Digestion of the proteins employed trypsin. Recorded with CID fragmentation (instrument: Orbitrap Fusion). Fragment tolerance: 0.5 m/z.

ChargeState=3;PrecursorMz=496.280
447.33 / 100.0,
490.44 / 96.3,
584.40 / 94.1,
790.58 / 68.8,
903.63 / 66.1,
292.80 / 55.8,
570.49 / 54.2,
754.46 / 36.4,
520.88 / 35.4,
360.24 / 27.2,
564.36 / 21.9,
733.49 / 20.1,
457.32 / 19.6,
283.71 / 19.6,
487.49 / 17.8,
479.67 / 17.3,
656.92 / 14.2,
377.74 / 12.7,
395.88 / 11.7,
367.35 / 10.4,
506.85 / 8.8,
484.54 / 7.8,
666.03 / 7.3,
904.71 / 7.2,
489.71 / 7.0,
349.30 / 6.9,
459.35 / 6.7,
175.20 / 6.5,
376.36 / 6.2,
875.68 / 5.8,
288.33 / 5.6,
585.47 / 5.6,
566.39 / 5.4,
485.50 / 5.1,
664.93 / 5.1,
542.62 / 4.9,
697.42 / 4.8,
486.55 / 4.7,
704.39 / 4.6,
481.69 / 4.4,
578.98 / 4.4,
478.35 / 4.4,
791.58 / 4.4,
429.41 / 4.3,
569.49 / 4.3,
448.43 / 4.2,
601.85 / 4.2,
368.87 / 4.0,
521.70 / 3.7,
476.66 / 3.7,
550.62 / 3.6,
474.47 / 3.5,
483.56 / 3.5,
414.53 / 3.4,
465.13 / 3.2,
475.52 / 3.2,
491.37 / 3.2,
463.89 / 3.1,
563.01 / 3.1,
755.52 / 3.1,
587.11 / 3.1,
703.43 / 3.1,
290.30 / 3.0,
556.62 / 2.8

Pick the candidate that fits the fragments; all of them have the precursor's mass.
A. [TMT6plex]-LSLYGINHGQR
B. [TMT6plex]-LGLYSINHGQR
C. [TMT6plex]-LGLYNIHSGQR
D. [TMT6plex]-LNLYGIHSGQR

D; [TMT6plex]-LNLYGIHSGQR. Count of matched b and y ions: 4 for A, 5 for B, 13 for C and 18 for D.

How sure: 99%
Peaks accounted for:
175.20  y1
360.24  y3
447.33  y4
584.40  y5
292.80  y5++
697.42  y6
349.30  y6++
754.46  y7
377.74  y7++
459.35  y8++
457.32  b2
570.49  b3
733.49  b4
367.35  b4++
790.58  b5
395.88  b5++
903.63  b6
520.88  b7++
656.92  b10++
566.39  y5-H2O
283.71  y5-H2O++
506.85  y9-H2O++
490.44  parent-H2O+++
448.43  y4 13C
585.47  y5 13C
755.52  y7 13C
791.58  b5 13C
904.71  b6 13C